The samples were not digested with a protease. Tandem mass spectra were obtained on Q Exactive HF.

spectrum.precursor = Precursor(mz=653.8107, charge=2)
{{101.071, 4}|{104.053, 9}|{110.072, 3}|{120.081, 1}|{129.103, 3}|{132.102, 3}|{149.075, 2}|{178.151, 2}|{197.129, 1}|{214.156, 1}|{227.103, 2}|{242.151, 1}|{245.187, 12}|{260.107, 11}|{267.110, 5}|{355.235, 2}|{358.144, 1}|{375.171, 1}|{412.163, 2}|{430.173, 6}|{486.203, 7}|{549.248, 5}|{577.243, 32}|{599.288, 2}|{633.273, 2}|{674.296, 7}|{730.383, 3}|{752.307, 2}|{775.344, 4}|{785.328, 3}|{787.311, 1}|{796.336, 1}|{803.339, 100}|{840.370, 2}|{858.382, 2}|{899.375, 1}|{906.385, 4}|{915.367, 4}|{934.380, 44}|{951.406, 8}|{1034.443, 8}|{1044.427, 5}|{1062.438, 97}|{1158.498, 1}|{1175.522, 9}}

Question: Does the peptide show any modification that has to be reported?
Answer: No, nothing to report.

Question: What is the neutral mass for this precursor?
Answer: The m/z less the proton mass (1.00728), all multiplied by 2, is 1305.607 Da.

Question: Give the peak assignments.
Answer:
- 132.102: y1 +L
- 245.187: y2 +I
- 730.383: y6
- 267.110: b2 +HE
- 430.173: b3 +Y
- 577.243: b4 +F
- 674.296: b5 +P
- 803.339: b6 +E
- 934.380: b7 +M
- 1062.438: b8 +Q
- 1175.522: b9 +I
- 355.235: y3-H2O
- 412.163: b3-H2O
- 785.328: b6-H2O
- 1044.427: b8-H2O
- 1158.498: b9-NH3
- 549.248: a4
- 775.344: a6
- 906.385: a7
- 1034.443: a8
- 214.156: QI-CO internal
- 227.103: PE internal
- 242.151: QI internal
- 260.107: MQ internal
- 358.144: PEM internal
- 486.203: PEMQ internal
- 599.288: PEMQI internal
- 101.071: Imm-Q
- 104.053: Imm-M
- 110.072: Imm-H
- 120.081: Imm-F

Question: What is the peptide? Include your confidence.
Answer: HEYFPEMQIL [almost certain, 99%]

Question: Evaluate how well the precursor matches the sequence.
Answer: +0.4 ppm, based on a calculated m/z of 653.8105.

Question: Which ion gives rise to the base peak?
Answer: m/z: 803.339 | Ion: b6 | Description: the first 6 residues (HEYFPE), charge 1+

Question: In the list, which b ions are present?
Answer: b2, b3, b4, b5, b6, b7, b8 and b9.

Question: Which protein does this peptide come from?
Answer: 3-hydroxy-3-methylglutaryl-coenzyme A reductase (HMGCR, P04035), residues 672 to 681.